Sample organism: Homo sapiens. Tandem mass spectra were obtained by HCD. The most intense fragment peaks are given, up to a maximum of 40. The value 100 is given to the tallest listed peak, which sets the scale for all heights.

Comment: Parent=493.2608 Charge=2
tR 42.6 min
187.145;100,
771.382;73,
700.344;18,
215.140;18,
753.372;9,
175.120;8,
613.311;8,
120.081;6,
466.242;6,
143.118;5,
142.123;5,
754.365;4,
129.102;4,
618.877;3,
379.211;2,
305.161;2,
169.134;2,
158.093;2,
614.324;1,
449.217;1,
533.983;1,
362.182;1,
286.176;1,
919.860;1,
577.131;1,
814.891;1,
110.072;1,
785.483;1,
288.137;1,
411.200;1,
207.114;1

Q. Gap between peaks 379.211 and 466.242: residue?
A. Gap of 87.031 observed, consistent with residue mass 87.032 for serine (S).

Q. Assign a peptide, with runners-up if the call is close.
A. TIASFSGFR, 99%

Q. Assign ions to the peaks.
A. imm(F) = 120.081; y1-17 = 158.093; y1 = 175.120; a2 = 187.145; b2 = 215.140; b3 = 286.176; y2-17 = 305.161; y3-17 = 362.182; y3 = 379.211; y4-17 = 449.217; y4 = 466.242; y5 = 613.311; y6 = 700.344; y7-18 = 753.372; y7 = 771.382

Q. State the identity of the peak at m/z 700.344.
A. The identity of the m/z 700.344 peak is y6: the last 6 residues (SFSGFR), charge 1+.

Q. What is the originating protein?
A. Transmembrane protein 200A (TMEM200A, Q86VY9), residues 209 to 217.

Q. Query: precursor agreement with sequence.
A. We calculate m/z 493.2587, so the error is +4.2 ppm.